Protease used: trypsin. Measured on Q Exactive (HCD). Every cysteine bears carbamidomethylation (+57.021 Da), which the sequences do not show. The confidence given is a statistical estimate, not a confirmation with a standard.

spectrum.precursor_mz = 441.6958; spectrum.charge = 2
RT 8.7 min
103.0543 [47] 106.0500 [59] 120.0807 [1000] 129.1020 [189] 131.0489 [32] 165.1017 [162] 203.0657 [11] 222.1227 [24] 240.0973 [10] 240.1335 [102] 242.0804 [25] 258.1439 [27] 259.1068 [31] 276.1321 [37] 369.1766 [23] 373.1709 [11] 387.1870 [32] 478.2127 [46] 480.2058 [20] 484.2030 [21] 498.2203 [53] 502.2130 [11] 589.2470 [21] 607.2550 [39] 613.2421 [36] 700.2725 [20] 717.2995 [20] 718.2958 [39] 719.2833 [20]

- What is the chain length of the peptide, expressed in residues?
  Peptide length = 7 residues.

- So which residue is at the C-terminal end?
  The residue is serine (S).

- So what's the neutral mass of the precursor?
  The neutral mass is 881.377 Da, from (m/z − 1.00728) × 2.

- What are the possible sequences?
  FQEKEDS
Conf.: good, 85%
Alternative assignments: none close

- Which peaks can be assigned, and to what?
  120.08: imm. F
240.13: internal EK-H2O
106.05: y1
478.21: y4
718.30: y6-NH3
607.26: y5
276.13: b2
387.19: internal EKE
259.11: b2-NH3
258.14: internal EK
369.18: internal EKE-H2O
589.25: y5-H2O
717.30: y6-H2O
502.21: internal EKED
203.07: y2-H2O
373.17: internal KED

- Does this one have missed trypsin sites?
  1, on the C-terminal side of K4.